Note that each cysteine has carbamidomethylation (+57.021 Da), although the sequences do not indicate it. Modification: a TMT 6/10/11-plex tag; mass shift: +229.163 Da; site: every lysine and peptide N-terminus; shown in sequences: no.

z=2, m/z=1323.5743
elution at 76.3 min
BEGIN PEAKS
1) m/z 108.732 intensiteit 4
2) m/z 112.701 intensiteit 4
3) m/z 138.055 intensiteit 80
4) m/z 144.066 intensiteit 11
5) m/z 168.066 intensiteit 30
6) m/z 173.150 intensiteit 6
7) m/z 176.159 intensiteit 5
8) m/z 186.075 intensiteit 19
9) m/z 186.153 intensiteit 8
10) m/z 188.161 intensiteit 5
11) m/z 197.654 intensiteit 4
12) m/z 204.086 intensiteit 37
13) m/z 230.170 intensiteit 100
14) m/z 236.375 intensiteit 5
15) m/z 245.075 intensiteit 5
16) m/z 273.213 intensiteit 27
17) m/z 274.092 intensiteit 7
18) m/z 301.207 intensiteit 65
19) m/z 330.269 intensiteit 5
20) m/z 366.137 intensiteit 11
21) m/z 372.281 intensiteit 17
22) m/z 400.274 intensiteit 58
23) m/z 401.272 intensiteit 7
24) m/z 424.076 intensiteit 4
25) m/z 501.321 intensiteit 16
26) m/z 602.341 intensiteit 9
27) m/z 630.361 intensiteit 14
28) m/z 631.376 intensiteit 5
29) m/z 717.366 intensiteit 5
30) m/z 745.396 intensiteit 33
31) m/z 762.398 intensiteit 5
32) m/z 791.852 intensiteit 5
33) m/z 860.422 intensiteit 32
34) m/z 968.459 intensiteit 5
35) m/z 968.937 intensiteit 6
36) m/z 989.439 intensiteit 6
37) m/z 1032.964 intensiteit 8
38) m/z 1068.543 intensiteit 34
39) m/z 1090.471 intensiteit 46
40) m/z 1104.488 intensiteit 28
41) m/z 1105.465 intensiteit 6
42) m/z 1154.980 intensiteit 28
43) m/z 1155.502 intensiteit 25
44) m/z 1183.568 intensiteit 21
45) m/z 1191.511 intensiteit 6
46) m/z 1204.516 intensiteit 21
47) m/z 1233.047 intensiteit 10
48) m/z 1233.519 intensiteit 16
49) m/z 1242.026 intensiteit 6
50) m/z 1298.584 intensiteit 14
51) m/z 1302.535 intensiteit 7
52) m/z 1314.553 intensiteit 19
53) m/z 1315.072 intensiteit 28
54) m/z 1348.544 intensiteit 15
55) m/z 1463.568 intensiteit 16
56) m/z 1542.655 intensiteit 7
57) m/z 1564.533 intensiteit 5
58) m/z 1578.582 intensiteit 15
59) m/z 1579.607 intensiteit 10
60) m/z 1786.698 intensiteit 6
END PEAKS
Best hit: AVTEDDEDEDDDKEDEVGY (prob. 99%)
Modifications: only the fixed ones
Molecular formula: C103[13C]8H166N22[15N]2O50
Theoretical neutral mass: 2645.1394 Da
Error: -2.0 ppm
Bond coverage: 16 of 18
Neutral mass: 2645.134 Da
Stretches of unproven order: E7-D8, K13-E14
Interpreted peaks:
230.170: tag ion
245.075: int. ED
273.213: a1
301.207: b1
372.281: a2
400.274: b2
501.321: b3
630.361: b4
745.396: b5
860.422: b6
1032.964: b14²⁺
1068.543: y7
1090.471: b15²⁺
1104.488: b8
1154.980: b16²⁺
1183.568: y8
1204.516: b17²⁺
1233.047: b18²⁺
1233.519: b9
1298.584: y9
1314.553: prec-H2O²⁺
1315.072: prec-NH3²⁺
1348.544: b10
1463.568: b11
1542.655: y11
1578.582: b12

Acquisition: In terms of species, the sample is from Canis lupus familiaris. Cerebrospinal fluid proteomes of healthy dogs, dogs with idiopathic epilepsy with or without antiepileptic medication, and dogs with seizures due to structural brain abnormalities were compared. Individual samples were TMT-labelled and multiplexed with a pooled internal standard. Recorded for this sample: material: cerebrospinal fluid. Cleavage enzyme: trypsin. The data come from Q Exactive Plus.